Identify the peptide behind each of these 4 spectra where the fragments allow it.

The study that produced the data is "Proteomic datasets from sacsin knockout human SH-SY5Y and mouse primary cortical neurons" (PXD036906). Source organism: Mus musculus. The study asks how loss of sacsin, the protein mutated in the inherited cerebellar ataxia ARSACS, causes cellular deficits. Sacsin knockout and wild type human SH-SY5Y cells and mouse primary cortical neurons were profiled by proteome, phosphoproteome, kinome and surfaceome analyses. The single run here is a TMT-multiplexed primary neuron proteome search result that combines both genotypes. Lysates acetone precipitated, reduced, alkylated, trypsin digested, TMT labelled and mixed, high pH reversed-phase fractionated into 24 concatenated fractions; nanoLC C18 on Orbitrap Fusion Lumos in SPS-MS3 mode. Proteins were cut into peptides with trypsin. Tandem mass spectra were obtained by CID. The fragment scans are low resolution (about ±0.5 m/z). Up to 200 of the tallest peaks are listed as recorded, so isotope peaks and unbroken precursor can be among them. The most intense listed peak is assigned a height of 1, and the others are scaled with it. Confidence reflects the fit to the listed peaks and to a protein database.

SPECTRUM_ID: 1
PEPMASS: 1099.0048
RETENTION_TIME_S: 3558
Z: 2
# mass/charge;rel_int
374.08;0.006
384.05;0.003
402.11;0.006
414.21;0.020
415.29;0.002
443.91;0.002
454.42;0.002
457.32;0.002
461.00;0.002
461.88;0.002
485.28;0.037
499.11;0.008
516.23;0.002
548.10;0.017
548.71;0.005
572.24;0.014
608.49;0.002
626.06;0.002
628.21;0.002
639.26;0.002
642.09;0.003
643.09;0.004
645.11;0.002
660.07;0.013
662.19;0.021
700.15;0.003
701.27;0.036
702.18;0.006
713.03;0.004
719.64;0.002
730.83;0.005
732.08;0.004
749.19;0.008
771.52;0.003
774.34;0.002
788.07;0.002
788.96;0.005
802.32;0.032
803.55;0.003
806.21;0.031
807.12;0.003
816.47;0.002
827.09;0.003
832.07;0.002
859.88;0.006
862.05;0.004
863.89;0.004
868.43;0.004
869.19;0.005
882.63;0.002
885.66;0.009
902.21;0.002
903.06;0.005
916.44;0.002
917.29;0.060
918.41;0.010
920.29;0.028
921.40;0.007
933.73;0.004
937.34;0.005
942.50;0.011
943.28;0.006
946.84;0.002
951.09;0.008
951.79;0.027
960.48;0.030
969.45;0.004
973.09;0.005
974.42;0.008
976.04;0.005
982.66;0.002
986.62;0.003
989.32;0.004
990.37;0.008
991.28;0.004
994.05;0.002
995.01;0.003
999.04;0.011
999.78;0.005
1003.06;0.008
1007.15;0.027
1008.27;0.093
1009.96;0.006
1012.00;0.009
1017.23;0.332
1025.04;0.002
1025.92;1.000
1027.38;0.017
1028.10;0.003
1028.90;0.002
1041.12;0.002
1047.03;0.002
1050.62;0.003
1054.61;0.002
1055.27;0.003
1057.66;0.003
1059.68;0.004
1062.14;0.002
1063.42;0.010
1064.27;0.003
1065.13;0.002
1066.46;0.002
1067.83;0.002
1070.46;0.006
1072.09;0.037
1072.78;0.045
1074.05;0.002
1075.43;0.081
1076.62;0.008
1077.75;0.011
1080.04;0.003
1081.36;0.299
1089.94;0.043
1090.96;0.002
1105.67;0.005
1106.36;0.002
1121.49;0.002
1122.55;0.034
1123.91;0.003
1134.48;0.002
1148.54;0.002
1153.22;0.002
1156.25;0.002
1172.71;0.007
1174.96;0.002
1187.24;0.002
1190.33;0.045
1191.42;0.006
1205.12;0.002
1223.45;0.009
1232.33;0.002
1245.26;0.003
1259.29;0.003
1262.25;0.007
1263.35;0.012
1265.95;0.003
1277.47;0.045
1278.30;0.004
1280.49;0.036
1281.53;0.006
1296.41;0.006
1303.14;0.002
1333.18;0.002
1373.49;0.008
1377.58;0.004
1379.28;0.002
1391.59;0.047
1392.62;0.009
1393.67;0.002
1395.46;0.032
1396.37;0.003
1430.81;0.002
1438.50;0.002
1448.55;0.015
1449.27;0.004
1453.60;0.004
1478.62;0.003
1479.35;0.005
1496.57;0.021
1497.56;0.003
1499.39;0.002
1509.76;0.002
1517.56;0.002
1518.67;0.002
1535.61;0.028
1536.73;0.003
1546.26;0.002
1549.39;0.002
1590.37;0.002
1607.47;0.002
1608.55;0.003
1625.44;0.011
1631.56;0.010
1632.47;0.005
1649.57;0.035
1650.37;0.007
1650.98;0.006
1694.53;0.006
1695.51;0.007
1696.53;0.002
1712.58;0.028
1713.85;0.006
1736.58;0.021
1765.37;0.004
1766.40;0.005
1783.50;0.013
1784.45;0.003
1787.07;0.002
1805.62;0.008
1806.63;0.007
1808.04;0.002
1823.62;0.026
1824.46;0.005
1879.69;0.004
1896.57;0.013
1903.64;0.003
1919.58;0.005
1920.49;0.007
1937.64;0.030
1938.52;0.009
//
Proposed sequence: (+229.16)-ALASETN(+0.98)GTDSNGSNSSNIQ
How sure: 0.99
PTMs: a TMT 6/10/11-plex tag on the N-terminus and deamidation on N7 | Calculated mass: 2195.9981 Da | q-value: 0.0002 | Taxon: Mus musculus
Peak identities: 485.28: b3, 662.19: y6, 701.27: b5, 702.18: b5 13C, 802.32: b6, 806.21: y8, 807.12: y8 13C, 917.29: b7, 918.41: b7 13C, 920.29: y9, 921.40: y9 13C, 1075.43: b9, 1076.62: b9 13C, 1089.94: parent-H2O++, 1122.55: y11, 1190.33: b10, 1191.42: b10 13C, 1277.47: b11, 1278.30: b11 13C, 1280.49: y13, 1281.53: y13 13C, 1391.59: b12, 1392.62: b12 13C, 1395.46: y14, 1396.37: y14 13C, 1496.57: y15, 1497.56: y15 13C, 1535.61: b14, 1536.73: b14 13C, 1649.57: b15, 1650.37: b15 13C, 1712.58: y17, 1736.58: b16, 1823.62: b17, 1824.46: b17 13C, 1937.64: b18, 1938.52: b18 13C

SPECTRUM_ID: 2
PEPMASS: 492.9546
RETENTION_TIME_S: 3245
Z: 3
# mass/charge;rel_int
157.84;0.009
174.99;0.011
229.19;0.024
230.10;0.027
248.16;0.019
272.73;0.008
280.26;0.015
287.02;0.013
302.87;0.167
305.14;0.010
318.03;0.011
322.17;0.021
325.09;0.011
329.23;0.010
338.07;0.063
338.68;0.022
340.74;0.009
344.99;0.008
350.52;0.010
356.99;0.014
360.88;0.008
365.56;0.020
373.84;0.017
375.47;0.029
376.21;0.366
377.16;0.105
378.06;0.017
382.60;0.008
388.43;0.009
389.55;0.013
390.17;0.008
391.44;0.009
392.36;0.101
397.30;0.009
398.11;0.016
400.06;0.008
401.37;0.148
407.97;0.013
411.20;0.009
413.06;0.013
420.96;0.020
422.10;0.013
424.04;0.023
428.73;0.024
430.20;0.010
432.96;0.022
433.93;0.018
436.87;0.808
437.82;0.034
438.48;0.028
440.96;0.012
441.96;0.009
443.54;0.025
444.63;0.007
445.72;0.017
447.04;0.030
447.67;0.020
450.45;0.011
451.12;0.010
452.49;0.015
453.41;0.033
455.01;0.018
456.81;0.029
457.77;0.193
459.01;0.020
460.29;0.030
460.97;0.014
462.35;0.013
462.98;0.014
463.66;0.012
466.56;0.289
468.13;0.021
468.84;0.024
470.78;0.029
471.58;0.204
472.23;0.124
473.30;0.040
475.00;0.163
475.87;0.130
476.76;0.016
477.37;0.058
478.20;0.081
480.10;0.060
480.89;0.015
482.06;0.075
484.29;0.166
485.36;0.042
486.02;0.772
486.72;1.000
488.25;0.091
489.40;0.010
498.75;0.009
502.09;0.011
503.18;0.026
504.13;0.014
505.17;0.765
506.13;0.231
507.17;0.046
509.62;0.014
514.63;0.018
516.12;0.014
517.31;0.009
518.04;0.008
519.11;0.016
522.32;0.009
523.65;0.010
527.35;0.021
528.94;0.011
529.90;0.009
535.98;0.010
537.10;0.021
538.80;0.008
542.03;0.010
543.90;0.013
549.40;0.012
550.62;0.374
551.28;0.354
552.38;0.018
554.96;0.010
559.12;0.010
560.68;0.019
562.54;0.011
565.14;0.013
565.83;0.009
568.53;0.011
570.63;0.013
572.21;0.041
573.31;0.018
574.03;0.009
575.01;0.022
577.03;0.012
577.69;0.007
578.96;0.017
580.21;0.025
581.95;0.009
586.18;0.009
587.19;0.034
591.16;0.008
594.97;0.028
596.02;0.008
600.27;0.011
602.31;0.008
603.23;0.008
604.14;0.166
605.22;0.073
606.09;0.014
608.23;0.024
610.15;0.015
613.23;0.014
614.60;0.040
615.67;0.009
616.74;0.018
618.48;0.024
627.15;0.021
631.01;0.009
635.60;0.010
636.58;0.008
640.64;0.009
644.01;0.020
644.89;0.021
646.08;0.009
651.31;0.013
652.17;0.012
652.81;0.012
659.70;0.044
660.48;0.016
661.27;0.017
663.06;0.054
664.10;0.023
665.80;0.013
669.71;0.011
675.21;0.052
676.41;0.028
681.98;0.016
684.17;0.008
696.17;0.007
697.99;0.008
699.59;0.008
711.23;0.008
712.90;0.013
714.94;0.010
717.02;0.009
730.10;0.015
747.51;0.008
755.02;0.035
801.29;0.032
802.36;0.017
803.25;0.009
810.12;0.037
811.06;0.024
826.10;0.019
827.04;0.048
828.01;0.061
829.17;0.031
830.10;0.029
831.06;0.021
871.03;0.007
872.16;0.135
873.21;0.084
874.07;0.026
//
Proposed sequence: (+229.16)-VGGEASAAVEK(+229.16) picked at isotope +1
How sure: 0.99
PTMs: a TMT 6/10/11-plex tag on the N-terminus and a TMT 6/10/11-plex tag on K11 | Calculated mass: 1474.8397 Da | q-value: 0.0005 | Taxon: Mus musculus
Peak identities: 302.87: y3++, 376.21: y1, 377.16: y1 13C, 392.36: b7-H2O++, 401.37: b7++, 436.87: b8++, 486.02: b9++, 488.25: y2-NH3, 489.40: y2-NH3 13C, 505.17: y2, 506.13: y2 13C, 550.62: b10++, 572.21: b4, 573.31: b4 13C, 604.14: y3, 605.22: y3 13C, 675.21: y4, 801.29: b7, 802.36: b7 13C, 872.16: b8, 873.21: b8 13C

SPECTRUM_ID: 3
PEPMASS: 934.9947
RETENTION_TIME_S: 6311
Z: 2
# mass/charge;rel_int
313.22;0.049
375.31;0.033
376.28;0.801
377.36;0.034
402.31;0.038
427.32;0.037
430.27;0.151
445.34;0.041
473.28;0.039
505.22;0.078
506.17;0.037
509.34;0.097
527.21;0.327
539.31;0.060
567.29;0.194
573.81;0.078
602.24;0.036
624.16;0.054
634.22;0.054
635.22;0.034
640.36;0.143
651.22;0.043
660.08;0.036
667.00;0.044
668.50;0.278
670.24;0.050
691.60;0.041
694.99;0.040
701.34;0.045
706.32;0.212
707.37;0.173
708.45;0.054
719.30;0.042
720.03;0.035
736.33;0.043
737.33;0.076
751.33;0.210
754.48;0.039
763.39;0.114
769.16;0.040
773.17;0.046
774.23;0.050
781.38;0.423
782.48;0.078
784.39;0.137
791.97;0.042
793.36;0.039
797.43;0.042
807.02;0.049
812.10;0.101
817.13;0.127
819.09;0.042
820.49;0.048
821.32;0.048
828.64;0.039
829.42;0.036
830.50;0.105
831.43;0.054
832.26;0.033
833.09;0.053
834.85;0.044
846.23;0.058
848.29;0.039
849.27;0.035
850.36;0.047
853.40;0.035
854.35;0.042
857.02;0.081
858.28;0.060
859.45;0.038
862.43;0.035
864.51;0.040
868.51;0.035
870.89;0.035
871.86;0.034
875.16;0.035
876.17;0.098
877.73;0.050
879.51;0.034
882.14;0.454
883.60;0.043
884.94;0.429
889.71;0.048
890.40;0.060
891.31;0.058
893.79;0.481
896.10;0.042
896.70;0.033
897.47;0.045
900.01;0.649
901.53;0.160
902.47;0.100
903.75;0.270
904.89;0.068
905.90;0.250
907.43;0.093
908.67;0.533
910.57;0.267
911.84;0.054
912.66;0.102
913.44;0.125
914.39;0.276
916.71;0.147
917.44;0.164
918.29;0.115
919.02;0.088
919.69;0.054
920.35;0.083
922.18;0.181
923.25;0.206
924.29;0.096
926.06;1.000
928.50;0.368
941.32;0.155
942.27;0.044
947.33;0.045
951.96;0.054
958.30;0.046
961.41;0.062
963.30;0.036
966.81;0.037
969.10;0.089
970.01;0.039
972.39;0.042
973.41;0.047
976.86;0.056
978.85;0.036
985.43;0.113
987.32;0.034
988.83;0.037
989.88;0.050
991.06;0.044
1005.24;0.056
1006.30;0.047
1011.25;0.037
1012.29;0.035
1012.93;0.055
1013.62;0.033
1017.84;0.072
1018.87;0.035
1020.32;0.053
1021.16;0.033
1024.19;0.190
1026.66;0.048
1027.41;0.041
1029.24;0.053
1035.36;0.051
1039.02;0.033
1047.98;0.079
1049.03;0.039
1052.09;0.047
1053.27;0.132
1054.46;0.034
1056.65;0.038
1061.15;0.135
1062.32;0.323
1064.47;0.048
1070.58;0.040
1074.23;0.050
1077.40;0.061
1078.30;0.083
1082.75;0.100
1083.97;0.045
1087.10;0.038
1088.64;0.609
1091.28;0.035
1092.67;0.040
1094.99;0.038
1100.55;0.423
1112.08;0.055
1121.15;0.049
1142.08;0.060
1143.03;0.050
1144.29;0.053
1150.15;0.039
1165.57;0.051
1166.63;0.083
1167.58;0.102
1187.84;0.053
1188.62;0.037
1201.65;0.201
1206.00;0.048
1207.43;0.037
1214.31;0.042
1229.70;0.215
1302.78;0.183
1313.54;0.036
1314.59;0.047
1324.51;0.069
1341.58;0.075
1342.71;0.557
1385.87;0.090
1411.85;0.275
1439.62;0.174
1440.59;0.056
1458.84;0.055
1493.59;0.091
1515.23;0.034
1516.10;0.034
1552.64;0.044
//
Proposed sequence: (+229.16)-SLHTLFGDELC(+47.98)K(+229.16)
How sure: 0.90
PTMs: a TMT 6/10/11-plex tag on the N-terminus, trioxidation on C11 and a TMT 6/10/11-plex tag on K12 | Calculated mass: 1867.9755 Da | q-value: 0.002 | Taxon: Bos taurus
Peak identities: 376.28: y1, 377.36: y1 13C, 402.31: a2, 430.27: b2, 509.34: y2-H2O, 527.21: y2, 539.31: a3, 567.29: b3, 640.36: y3, 668.50: b4, 751.33: y4-H2O, 763.39: b5-H2O, 781.38: b5, 782.48: b5 13C, 910.57: b6-H2O, 926.06: parent-H2O++, 928.50: b6, 941.32: y6, 942.27: y6 13C, 985.43: b7, 1088.64: y7, 1100.55: b8, 1201.65: y8, 1229.70: b9, 1302.78: y9, 1342.71: b10, 1439.62: y10, 1440.59: y10 13C, 1493.59: b11

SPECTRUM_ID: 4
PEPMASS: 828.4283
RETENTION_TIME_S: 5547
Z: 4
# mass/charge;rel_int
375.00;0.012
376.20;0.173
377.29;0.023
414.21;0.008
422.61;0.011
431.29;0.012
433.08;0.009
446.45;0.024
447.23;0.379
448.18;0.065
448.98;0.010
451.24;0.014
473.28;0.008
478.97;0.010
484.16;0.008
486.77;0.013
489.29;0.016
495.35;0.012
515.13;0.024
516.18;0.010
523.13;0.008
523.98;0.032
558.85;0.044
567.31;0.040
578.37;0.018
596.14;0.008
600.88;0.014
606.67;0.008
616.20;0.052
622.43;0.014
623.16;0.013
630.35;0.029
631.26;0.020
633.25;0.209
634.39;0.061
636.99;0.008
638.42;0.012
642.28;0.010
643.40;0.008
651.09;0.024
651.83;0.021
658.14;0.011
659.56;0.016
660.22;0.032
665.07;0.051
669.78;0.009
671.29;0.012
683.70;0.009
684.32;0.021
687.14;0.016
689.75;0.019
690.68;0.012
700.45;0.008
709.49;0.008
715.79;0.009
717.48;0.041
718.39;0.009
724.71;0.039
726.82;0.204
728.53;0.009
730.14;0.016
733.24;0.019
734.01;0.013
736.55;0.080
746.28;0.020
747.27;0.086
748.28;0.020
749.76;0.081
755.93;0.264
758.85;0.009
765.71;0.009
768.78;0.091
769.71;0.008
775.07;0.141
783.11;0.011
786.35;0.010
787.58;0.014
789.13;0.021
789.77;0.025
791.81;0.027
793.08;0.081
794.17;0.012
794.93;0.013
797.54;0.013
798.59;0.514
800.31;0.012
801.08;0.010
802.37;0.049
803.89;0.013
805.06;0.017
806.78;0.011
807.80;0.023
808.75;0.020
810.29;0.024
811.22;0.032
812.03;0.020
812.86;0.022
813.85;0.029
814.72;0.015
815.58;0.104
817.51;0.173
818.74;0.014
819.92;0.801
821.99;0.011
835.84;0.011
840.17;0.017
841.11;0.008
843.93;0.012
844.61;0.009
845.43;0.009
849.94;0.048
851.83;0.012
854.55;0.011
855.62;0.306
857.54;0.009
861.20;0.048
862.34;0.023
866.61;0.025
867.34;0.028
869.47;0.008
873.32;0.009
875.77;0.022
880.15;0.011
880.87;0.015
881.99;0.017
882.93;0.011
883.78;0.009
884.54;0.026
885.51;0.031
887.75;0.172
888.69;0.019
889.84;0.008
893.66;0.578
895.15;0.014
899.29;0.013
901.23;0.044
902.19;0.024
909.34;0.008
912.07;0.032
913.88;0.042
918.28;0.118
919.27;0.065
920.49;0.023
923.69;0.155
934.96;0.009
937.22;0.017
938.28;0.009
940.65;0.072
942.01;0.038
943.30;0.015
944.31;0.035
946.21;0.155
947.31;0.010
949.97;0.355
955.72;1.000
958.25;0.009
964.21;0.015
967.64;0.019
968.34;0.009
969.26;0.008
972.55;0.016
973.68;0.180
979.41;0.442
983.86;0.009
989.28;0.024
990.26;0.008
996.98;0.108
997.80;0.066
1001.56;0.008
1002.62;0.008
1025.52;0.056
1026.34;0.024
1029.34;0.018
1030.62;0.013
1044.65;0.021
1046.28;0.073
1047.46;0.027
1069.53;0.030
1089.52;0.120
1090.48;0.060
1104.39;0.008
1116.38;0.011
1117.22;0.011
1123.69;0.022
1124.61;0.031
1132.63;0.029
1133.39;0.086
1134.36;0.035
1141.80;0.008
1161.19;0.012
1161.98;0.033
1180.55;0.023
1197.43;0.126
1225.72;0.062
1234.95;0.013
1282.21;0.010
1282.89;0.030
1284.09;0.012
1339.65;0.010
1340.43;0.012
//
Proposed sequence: (+229.16)-SGAFGH(+57.02)LFRPDNFIFGQSGAGNNWAK(+229.16)
How sure: 0.60
Peak identities: 376.20: y1, 377.29: y1 13C, 447.23: y2, 448.18: y2 13C, 633.25: y3, 634.39: y3 13C, 726.82: b17+++, 747.27: y4, 748.28: y4 13C, 755.93: b18+++, 789.77: y13++, 798.59: b20+++, 817.51: b21+++ or y20-H2O+++, 855.62: b22+++, 893.66: b23+++, 918.28: y6, 919.27: y6 13C, 923.69: b14++, 955.72: b24+++ or y23+++, 979.41: b25+++ or y24+++, 996.98: b15++, 1025.52: b16++, 1089.52: b17++, 1133.39: y9, 1134.36: y9 13C, 1197.43: b20++